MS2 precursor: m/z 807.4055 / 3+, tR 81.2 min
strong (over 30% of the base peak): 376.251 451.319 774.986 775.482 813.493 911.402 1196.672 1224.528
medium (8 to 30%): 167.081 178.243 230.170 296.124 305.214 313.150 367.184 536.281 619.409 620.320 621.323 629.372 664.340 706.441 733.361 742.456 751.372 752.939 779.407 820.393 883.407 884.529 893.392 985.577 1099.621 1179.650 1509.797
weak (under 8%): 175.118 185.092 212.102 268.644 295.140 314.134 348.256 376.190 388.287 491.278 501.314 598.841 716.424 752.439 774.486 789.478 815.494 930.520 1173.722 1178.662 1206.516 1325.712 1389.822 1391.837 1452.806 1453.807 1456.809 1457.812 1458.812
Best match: [+304.2071]-AC[+57.0215]QSC[+57.0215]PSEPNTAALQAALAR (confidence 0.99)
Modifications: a TMTpro tag on the N-terminus, carbamidomethylation on C2 and carbamidomethylation on C5
Molecular formula: C93[13C]7H167N29[15N]2O34S2
Theoretical neutral mass: 2419.1909 Da
Precursor mass error: +1.6 ppm
Intensity explained: 59%
Backbone bonds with an ion: 15 of 19
Residues whose order the peaks leave open: P6-S7, A16-A19
Annotation: 175.118 (y1), 501.314 (y5), 629.372 (y6), 742.456 (y7), 813.493 (y8), 884.529 (y9), 985.577 (y10), 1099.621 (y11), 1196.672 (y12), 598.841 (y12(2+)), 1325.712 (y13), 1509.797 (y15), 376.251 (b1), 536.281 (b2), 664.340 (b3), 751.372 (b4), 911.402 (b5), 1224.528 (b8), 1178.662 (y12-18), 1179.650 (y12-17), 733.361 (b4-18), 893.392 (b5-18), 1206.516 (b8-18), 348.256 (a1), 883.407 (a5), 167.081 (int PS-18), 185.092 (int PS), 212.102 (int PN), 295.140 (int PNT-18), 296.124 (int PSE-18), 313.150 (int PNT), 314.134 (int PSE), 305.214 (tag ion)

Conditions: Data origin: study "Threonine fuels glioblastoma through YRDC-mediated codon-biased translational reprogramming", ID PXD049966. Sample source (organism): Homo sapiens. The sample: strain: GSC456; material: glioblastoma stem cells; health: glioblastoma; fraction: 04. Enzymatic digestion was performed using trypsin. Recorded with HCD fragmentation (instrument: Orbitrap Fusion Lumos).